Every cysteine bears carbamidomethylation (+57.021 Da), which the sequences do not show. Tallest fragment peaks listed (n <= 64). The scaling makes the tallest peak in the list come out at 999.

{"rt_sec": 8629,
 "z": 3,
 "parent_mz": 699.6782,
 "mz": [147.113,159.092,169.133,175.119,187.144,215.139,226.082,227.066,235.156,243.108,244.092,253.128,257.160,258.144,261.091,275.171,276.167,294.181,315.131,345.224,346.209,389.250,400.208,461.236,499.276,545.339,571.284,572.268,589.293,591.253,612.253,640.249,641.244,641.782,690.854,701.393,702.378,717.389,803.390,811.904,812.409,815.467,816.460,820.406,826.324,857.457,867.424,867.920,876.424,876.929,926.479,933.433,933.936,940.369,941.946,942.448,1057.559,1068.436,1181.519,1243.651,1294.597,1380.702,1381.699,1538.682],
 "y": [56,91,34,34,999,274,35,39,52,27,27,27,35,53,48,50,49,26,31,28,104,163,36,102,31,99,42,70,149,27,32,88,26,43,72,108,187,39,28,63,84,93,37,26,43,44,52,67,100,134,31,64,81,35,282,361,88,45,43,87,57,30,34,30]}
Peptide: TLMENQHWNQLIQDAQK (0.99)
Chemical formula: C90H141N27O29S | Theoretical neutral mass: 2096.0109 Da | Error: +0.9 ppm | Bond coverage: 12 of 16 | Species: Homo sapiens | Neutral mass: 2096.013 Da | Residues whose order the peaks leave open: T1-L2, M3-E4, N5-Q6, N9-Q10
Peaks accounted for: y1 147.11, Imm-W 159.09, a2 187.14, b2 215.14, internal-EN-H2O 226.08, internal-NQ 243.11, internal-EN 244.09, y2-H2O 257.16, y2-NH3 258.14, internal-ME 261.09, y2 275.17, internal-QDA 315.13, y3 346.21, y4 461.24, y5-H2O 571.28, y5-NH3 572.27, y5 589.29, b10 2+ 641.78, y11 2+ 690.85, y6 702.38, y13-NH3 2+ 803.39, y13 2+ 811.90, y13 2+ 13C 812.41, y7 815.47, y14-NH3 2+ 867.92, y15-NH3 2+ 933.43, y15-NH3 2+ 13C 933.94, y15 2+ 941.95, y15 2+ 13C 942.45, y9 1057.56, y10 1243.65, y11 1380.70, y11 13C 1381.70

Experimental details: Sample source (organism): Homo sapiens. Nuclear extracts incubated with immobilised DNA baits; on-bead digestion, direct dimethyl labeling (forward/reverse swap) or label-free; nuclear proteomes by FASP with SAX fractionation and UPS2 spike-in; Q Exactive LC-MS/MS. Conditions of this sample: material: peripheral blood mononuclear cell nuclear extract; treatment: none (nuclear proteome); extract: nuclear extract, FASP digest; method: label-free, SAX fractionation; fraction: SAX pH 5. The proteins underwent trypsin digestion. How were the ions fragmented? By HCD.